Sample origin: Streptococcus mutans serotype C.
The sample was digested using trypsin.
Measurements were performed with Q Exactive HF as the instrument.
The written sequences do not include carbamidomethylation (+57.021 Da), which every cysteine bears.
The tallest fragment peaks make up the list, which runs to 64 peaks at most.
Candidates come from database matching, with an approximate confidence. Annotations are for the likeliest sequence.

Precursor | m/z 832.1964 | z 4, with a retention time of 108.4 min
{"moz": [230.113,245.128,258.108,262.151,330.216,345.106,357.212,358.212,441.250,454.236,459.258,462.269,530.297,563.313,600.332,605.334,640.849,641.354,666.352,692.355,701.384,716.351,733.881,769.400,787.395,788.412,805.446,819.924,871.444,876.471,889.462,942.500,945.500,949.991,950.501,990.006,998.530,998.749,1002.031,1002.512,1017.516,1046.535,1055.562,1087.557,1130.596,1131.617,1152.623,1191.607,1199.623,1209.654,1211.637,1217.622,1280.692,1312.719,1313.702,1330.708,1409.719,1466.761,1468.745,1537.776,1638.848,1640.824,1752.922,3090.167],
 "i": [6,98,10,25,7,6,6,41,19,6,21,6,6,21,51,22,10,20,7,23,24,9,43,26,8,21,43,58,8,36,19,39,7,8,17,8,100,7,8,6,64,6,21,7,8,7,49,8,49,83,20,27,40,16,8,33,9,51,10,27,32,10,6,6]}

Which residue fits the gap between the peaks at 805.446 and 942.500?
The separation is 137.054, consistent with histidine (H) at residue mass 137.059.

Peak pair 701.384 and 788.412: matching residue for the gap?
The two peaks differ by 87.028; this matches serine (S), residue mass 87.032.

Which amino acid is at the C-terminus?
Arginine, written R.

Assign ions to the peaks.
{"y2 +SR": 262.151, "y4 +SL": 462.269, "y5 +T": 563.313, "y6 +E": 692.355, "y7 +L": 805.446, "y8 +H": 942.500, "y10 +PL": 1152.623, "y11 +G": 1209.654, "y11^2+": 605.334, "y12 +A": 1280.692, "y12^2+": 640.849, "y13 +E": 1409.719, "y14 +G": 1466.761, "y14^2+": 733.881, "y15 +A": 1537.776, "y15^2+": 769.400, "y16 +T": 1638.848, "y16^2+": 819.924, "y17^2+ +I": 876.471, "y18^2+ +F": 949.991, "y19^2+ +P": 998.530, "b3 +KDL": 357.212, "b6 +SGV": 600.332, "b7 +T": 701.384, "b8 +S": 788.412, "b9 +T": 889.462, "b10 +Q": 1017.516, "b11 +I": 1130.596, "b12 +S": 1217.622, "b13 +L": 1330.708, "b22^2+": 1087.557, "y2-NH3": 245.128, "y3-NH3": 358.212, "y19-NH3^2+": 990.006, "b9-H2O": 871.444, "b12-H2O": 1199.623, "b13-H2O": 1312.719, "b13-NH3": 1313.702, "b19-NH3^2+": 950.501, "int(TQ)": 230.113, "int(AGE)": 258.108, "int(PFIT)": 459.258, "int(PFITA)": 530.297}

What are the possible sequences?
KDLSGVTSTQISLPFITAGEAGPLHLETSLSR
Reliability: 99%
Other candidates: none close